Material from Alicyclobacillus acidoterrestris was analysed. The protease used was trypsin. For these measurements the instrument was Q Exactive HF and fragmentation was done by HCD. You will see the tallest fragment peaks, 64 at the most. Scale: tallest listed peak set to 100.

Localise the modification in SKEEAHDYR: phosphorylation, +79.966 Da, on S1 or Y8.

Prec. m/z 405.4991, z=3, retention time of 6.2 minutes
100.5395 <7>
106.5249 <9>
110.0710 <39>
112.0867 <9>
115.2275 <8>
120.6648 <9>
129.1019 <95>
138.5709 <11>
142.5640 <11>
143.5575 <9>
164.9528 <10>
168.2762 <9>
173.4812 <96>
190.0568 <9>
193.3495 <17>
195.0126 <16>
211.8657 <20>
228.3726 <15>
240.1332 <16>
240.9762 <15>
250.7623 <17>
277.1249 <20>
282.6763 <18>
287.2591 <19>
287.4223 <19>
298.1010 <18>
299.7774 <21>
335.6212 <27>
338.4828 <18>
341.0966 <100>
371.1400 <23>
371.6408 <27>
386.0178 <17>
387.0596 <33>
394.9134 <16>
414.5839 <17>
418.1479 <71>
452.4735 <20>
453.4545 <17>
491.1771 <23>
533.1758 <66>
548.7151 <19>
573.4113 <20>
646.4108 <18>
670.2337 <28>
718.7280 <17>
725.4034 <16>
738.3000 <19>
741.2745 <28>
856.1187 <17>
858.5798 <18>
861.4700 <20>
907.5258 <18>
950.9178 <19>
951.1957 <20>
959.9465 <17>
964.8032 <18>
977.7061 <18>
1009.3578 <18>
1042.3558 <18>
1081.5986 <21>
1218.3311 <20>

Y8 fits y2 at 418.1479, y3 at 533.1758 and y4 at 670.2337; the alternative, S1, fails to. The site is Y8: SKEEAHDY(ph)R.

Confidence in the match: 0.95
Assignments: imm H at 110.0710, imm R-NH3 at 112.0867, y4²⁺ at 335.6212, y5²⁺ at 371.1400, y2 at 418.1479, y7-H2O²⁺ at 491.1771, y3 at 533.1758, y4 at 670.2337, y5 at 741.2745